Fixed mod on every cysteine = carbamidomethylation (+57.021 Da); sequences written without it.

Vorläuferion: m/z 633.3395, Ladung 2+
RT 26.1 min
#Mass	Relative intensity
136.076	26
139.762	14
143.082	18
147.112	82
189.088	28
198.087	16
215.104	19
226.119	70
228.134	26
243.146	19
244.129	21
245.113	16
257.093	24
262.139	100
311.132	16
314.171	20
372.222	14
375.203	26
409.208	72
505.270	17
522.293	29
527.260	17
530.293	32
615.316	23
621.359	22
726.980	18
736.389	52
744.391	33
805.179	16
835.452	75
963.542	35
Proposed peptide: STNKVDVIFDK [99%]
Mass error: -1.5 ppm; Explained intensity: 67%; Cleavages seen: 9 of 10; Neutral mass: 1264.664 Da; Residues whose order the peaks leave open: S1-T2
Fragment annotation: 147.112 -> y1, 189.088 -> b2, 215.104 -> internal VD, 243.146 -> internal NK, 244.129 -> y2-H2O, 245.113 -> y2-NH3, 262.139 -> y2, 314.171 -> internal VDV, 409.208 -> y3, 505.270 -> y4-NH3, 522.293 -> y4, 530.293 -> b5, 621.359 -> y5, 736.389 -> y6, 744.391 -> b7, 835.452 -> y7, 963.542 -> y8

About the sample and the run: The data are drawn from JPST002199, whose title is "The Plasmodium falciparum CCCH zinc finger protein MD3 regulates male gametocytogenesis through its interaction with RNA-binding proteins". Sample conditions: organism: Plasmodium falciparum. The proteins had been digested by trypsin. Fragmented using HCD.